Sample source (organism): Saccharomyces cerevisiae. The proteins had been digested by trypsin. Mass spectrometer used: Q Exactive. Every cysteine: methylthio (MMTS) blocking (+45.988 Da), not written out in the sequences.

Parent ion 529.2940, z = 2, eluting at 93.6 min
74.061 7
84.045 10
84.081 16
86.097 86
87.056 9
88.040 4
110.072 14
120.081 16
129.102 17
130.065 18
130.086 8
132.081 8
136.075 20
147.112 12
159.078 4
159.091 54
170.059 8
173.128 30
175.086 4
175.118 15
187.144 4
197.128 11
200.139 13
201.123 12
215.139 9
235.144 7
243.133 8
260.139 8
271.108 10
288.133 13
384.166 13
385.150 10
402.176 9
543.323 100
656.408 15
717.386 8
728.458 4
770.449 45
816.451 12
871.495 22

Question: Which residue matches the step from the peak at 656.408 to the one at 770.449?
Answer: The separation is 114.041, consistent with asparagine (N) at residue mass 114.043.

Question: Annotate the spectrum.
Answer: y1 175.118, y5 543.323, y6 656.408, y7 770.449, y8 871.495, b2 288.133, b3 402.176, b3-H2O 384.166, b3-NH3 385.150, a2 260.139, internal SI-CO 173.128, internal SI 201.123, imm T 74.061, imm L/I 86.097, imm N 87.056, imm W 159.091

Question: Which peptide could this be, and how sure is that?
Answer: {"WTNIPSIAR": "99%"}

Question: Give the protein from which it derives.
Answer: Steryl acetyl hydrolase 1 (SAY1, P53324), residues 409 to 417.

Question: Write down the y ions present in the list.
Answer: y1, y5, y6, y7 and y8.